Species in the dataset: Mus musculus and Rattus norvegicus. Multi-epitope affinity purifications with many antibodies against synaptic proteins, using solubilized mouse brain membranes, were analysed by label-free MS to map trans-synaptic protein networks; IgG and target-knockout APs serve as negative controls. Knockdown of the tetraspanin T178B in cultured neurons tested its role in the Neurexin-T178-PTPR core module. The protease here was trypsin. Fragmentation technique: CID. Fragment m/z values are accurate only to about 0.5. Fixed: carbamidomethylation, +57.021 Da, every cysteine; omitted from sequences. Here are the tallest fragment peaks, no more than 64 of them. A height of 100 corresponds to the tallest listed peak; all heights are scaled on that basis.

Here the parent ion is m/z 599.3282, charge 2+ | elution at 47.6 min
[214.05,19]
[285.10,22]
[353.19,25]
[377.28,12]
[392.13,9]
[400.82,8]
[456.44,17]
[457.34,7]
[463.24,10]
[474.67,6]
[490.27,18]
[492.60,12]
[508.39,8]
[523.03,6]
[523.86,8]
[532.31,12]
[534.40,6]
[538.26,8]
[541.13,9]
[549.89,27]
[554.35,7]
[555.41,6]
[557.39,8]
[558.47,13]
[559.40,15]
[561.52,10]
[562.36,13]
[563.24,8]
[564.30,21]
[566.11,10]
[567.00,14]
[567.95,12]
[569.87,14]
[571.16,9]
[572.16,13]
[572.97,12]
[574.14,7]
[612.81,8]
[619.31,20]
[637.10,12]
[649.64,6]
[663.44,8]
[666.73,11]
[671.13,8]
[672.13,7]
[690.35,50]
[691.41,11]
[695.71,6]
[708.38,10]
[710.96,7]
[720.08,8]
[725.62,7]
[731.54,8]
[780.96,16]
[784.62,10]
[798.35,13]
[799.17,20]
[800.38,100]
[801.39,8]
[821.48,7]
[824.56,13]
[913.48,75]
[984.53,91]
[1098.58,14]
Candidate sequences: unassigned
Precursor neutral mass: 1196.642 Da